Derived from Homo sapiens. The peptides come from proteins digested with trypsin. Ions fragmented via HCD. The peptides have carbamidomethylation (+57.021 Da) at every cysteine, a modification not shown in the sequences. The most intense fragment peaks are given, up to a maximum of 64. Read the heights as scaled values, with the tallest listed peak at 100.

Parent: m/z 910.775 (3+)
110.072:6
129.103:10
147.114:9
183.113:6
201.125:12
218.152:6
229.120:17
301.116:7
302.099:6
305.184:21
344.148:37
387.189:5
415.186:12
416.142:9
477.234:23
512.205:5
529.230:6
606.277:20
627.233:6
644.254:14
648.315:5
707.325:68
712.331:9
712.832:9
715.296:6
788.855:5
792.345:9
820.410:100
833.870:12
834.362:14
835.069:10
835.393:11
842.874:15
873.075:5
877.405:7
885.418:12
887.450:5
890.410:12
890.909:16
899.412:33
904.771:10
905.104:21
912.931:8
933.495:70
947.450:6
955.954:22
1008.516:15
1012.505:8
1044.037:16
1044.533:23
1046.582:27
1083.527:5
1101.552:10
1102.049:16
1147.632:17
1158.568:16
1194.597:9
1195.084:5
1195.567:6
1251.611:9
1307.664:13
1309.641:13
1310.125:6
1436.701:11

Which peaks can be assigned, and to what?
y1 147.114 | y2 218.152 | y3 305.184 | y5 477.234 | y6 606.277 | y7 707.325 | y8 820.410 | y9 933.495 | y10 1046.582 | y11 1147.632 | y12 1307.664 | y13 1436.701 | y16++ 887.450 | y19++ 1008.516 | y20++ 1044.037 | y21++ 1101.552 | y22++ 1158.568 | y24++ 1251.611 | y25+++ 873.075 | b2 229.120 | b3 344.148 | b4 415.186 | b5 529.230 | b6 644.254 | b7 715.296 | b14++ 712.331 | b15++ 792.345 | b16++ 842.874 | b17++ 899.412 | b18++ 955.954 | b19++ 1012.505 | y1-H2O 129.103 | b5-NH3 512.205 | b6-NH3 627.233 | b16-H2O++ 833.870 | b16-NH3++ 834.362 | b17-H2O++ 890.410 | b17-NH3++ 890.909 | b18-NH3++ 947.450 | a2 201.125 | a4 387.189 | precursor-H2O+++ 904.771 | precursor-NH3+++ 905.104 | internal-DAN 301.116 | internal-DDA 302.099 | internal-DDAN 416.142 | imm. H 110.072 | b14++ iso1 712.832 | y20++ iso1 1044.533 | y21++ iso1 1102.049

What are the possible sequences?
LDDANDAGGKHSLECTLILTEGDSAK (99%)